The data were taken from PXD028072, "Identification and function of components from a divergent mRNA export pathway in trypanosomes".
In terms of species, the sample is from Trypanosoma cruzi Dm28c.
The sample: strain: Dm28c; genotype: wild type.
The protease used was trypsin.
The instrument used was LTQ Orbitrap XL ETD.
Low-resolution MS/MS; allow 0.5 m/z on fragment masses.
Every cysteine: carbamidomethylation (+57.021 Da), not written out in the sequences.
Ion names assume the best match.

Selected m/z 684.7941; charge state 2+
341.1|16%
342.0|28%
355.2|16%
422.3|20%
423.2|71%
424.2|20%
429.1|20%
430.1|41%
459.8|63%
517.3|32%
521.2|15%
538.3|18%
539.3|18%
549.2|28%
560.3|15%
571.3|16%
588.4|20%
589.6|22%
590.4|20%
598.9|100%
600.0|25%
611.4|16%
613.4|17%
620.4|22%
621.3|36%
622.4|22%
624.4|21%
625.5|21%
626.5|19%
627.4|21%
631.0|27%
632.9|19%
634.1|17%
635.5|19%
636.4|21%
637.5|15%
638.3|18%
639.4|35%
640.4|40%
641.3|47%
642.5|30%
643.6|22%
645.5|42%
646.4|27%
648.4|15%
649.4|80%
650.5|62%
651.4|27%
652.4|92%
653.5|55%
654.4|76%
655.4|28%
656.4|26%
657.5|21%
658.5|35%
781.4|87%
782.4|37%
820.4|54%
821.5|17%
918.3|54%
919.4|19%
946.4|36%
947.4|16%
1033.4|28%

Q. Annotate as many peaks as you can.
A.
423.2	y3
424.2	y3 13C
459.8	y7^2+
517.3	y8^2+
521.2	y4-NH3
538.3	y4
588.4	b5
598.9	y9^2+
649.4	y10^2+
652.4	y5
781.4	y6
782.4	y6 13C
918.3	y7
919.4	y7 13C
946.4	b8
947.4	b8 13C
1033.4	y8

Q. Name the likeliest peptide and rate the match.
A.
  ATYDHENDTFR: 0.99

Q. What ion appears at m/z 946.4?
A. m/z 946.4: b8, the first 8 residues (ATYDHEND), charge 1+.

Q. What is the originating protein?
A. ER lumen protein-retaining receptor (C3747_10g212, A0A2V2XF17), residues 86 to 96; number of other genes with the same peptide: 2.

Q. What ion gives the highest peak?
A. The peak at m/z 598.9 is assigned to y9^2+, which represents the last 9 residues (YDHENDTFR), charge 2+.